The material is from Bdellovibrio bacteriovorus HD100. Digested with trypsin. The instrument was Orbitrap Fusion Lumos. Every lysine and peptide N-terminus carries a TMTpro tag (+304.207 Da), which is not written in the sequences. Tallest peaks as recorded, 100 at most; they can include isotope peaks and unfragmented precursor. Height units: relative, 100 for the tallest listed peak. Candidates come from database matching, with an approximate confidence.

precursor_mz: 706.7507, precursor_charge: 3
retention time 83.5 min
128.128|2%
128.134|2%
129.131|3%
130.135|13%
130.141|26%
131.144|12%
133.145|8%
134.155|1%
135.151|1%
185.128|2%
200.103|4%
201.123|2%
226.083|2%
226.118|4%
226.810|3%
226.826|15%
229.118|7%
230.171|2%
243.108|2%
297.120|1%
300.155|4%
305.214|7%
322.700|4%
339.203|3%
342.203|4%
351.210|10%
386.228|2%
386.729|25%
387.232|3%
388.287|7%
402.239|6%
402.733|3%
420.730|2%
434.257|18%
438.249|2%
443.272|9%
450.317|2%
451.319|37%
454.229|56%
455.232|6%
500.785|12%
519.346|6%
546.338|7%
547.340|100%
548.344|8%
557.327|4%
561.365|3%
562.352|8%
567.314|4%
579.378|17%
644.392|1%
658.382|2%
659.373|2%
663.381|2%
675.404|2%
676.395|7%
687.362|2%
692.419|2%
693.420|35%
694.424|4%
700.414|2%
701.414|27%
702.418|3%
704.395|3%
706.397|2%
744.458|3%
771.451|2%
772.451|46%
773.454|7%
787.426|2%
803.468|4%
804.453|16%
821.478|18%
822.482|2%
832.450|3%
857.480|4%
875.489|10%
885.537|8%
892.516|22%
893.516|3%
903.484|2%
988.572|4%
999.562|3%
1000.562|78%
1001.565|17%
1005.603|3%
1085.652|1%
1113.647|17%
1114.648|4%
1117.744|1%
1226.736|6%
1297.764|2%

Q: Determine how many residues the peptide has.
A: It has 14 residues.

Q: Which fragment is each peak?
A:
128.128,tag reporter
128.134,tag reporter
129.131,tag reporter
130.135,tag reporter
130.141,tag reporter
131.144,tag reporter
133.145,tag reporter
134.155,tag reporter
135.151,tag reporter
185.128,internal-AL
200.103,internal-AQ
201.123,internal-LD-28
226.118,internal-PGA
229.118,internal-LD
243.108,internal-QN
300.155,internal-ALD
305.214,cleaved tag
339.203,internal-IPGA
342.203,internal-LDL
402.733,y_4-17^2
434.257,b_1
438.249,y_5-17^2
451.319,y_1
454.229,internal-PGALD
455.232,internal-PGALD M+1
519.346,a_2
547.340,b_2
548.344,b_2 M+1
561.365,y_2-18
562.352,y_2-17
567.314,internal-PGALDL
579.378,y_2
644.392,b_3
676.395,y_3-17
693.420,y_3
694.424,y_3 M+1
700.414,y_10-18^2
701.414,b_4
702.418,b_4 M+1
744.458,a_5
772.451,b_5
773.454,b_5 M+1
803.468,y_4-18
804.453,y_4-17
821.478,y_4
822.482,y_4 M+1
875.489,y_5-17
885.537,b_6
892.516,y_5
893.516,y_5 M+1
988.572,y_6-17
1000.562,b_7
1001.565,b_7 M+1
1005.603,y_6
1085.652,a_8
1113.647,b_8
1114.648,b_8 M+1
1226.736,b_9
1297.764,b_10

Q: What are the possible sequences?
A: {"EIPGALDLLAQNQK": 0.99}

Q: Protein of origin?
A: Putative 2-nitropropane dioxygenase (Bd1705, Q6MMD1), residues 162 to 175.

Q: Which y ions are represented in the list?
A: y1, y2, y3, y4, y5 and y6.

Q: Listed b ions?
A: b1, b2, b3, b4, b5, b6, b7, b8, b9 and b10.

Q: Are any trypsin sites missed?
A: No.